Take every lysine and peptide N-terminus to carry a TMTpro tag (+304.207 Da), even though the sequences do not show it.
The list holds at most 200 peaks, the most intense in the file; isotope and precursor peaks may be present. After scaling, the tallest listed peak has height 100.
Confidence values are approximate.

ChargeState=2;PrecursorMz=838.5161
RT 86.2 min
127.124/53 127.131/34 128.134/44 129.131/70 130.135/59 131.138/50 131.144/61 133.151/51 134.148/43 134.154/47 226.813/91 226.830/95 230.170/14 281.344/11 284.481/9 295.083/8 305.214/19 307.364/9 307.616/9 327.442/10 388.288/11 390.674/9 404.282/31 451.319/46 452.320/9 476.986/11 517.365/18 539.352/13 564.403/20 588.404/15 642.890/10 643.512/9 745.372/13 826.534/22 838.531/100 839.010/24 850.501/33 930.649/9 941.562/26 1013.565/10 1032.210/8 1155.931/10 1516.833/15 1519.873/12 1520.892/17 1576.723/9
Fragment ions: 129.131 (tag reporter); 131.144 (tag reporter); 130.135 (tag reporter); 127.124 (tag reporter); 133.151 (tag reporter); 131.138 (tag reporter); 134.154 (tag reporter); 451.319 (y(1)); 128.134 (tag reporter); 134.148 (tag reporter); 127.131 (tag reporter); 850.501 (b(5)); 404.282 (b(1)); 941.562 (y(5)); 826.534 (y(4)); 564.403 (y(2)); 305.214 (intact tag); 517.365 (b(2)); 588.404 (b(3)); 1013.565 (b(6)); 452.320 (y(1) isotope)
Likeliest peptide: VLAFN[Deamidated]YVLK
P(correct): 0.99
Chemical formula: C69[13C]14H132N12[15N]4O19
Calculated monoisotopic mass: 1675.0206 Da
Error: -1.7 ppm
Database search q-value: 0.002

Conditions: Digested with trypsin. Source instrument: Orbitrap Fusion Lumos.